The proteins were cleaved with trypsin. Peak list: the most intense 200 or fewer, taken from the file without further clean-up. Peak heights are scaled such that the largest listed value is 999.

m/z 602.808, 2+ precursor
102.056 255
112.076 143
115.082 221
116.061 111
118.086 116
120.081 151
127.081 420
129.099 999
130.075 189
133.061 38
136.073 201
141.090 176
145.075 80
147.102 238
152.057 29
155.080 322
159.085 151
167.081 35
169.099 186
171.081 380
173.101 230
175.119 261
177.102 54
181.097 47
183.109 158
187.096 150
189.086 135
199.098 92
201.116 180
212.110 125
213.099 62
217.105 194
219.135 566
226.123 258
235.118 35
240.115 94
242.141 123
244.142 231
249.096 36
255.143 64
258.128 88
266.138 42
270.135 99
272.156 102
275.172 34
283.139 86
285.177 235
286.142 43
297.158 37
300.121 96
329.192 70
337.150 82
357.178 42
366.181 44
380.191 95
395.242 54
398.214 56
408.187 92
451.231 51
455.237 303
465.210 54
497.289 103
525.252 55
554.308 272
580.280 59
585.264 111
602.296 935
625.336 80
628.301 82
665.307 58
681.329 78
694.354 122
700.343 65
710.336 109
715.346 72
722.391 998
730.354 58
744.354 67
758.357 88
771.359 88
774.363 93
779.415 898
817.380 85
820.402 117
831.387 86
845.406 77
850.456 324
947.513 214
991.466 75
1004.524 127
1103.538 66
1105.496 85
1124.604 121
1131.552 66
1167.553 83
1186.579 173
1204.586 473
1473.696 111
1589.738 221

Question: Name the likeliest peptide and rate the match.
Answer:
#1 EAGPAGPAGPAGPR | 99%

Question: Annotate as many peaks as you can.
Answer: 722.391 (y(8)) | 779.415 (y(9)) | 850.456 (y(10)) | 554.308 (y(6)) | 175.119 (y(1)) | 102.056 (a(1)) | 947.513 (y(11)) | 1004.524 (y(12)) | 497.289 (y(5)) | 408.187 (b(5)-H2O) | 283.139 (int GPAG) | 337.150 (b(4)-H2O) | 625.336 (y(7)) | 329.192 (y(3)) | 255.143 (y(2)-NH3) | 580.280 (b(7)) | 465.210 (b(6)-H2O) | 451.231 (int PAGPAG) | 297.158 (int AGPA)

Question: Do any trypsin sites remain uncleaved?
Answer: There are none.

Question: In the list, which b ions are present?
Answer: b7.

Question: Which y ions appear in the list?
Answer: y1, y3, y5, y6, y7, y8, y9, y10, y11 and y12.

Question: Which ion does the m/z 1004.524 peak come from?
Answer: The peak at m/z 1004.524 belongs to y(12), i.e. the last 12 residues (GPAGPAGPAGPR), charge 1+.